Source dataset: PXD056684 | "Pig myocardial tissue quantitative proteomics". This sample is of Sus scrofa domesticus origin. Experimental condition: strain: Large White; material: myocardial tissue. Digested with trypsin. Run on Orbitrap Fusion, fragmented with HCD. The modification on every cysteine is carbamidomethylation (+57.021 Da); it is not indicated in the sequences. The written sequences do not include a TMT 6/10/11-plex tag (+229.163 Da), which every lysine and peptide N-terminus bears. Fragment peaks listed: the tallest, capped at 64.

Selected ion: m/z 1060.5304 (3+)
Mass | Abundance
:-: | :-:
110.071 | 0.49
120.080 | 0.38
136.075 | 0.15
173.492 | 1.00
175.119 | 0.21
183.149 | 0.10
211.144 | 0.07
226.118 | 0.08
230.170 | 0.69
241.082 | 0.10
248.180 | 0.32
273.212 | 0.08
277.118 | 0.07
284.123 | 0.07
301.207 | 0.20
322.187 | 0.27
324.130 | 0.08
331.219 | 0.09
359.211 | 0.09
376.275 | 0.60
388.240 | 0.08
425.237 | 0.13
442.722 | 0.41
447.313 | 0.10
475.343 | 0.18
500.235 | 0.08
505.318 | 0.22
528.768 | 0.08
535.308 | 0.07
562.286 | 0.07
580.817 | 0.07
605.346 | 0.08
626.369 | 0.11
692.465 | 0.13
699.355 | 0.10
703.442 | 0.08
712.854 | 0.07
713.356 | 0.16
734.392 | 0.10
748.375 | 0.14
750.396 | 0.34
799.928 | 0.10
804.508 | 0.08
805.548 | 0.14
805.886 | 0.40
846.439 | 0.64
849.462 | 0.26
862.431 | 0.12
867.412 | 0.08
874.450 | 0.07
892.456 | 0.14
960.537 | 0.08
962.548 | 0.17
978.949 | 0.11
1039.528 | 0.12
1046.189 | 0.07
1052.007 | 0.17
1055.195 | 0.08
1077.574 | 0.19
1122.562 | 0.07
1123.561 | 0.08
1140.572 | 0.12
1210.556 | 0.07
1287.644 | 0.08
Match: ASFTNVIDTQFEVTGLVEDNRYEFR (prob. 99%)
PTMs: only the fixed ones
Formula: C139[13C]4H216N35[15N]O46
Calculated mass: 3178.5774 Da
Neutral mass: 3178.569 Da
Stretches of unproven order: T4-N5, T9-E18, N20-Y22
Fragment ions: 120.08 = F immonium, 136.08 = Y immonium, 175.12 = y1, 226.12 = y3^2, 230.17 = whole tag, 273.21 = a1, 301.21 = b1, 322.19 = y2, 388.24 = b2, 442.72 = y6^2, 500.24 = y7^2, 535.31 = b3, 750.40 = b5, 849.46 = b6, 867.41 = y6-NH3, 962.55 = b7, 1052.01 = y17^2, 1077.57 = b8, 1210.56 = y9-NH3